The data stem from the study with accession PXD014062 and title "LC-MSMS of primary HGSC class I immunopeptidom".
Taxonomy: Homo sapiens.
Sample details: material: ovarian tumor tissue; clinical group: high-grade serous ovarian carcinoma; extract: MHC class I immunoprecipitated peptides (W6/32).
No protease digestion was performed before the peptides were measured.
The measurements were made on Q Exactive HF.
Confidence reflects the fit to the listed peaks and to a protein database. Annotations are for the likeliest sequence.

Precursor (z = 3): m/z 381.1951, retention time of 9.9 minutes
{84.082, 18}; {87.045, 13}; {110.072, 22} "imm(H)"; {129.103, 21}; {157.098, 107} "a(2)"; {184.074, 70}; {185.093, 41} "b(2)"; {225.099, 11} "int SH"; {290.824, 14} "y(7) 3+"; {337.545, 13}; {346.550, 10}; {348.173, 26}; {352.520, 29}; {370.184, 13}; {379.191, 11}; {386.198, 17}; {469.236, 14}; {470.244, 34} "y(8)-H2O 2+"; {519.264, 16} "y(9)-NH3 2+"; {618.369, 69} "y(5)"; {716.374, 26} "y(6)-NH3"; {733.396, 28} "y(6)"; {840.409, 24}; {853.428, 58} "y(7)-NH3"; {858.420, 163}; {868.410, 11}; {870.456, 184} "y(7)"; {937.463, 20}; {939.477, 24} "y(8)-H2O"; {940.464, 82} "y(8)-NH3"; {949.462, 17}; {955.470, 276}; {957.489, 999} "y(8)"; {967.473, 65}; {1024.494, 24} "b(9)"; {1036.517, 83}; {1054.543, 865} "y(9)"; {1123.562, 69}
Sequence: SPSHDRSRTV
Certainty: near certain
Mods: none
Explained intensity: 73%
Source protein: SRSF protein kinase 2 (SRPK2, P78362)
Measured neutral mass: 1140.563 Da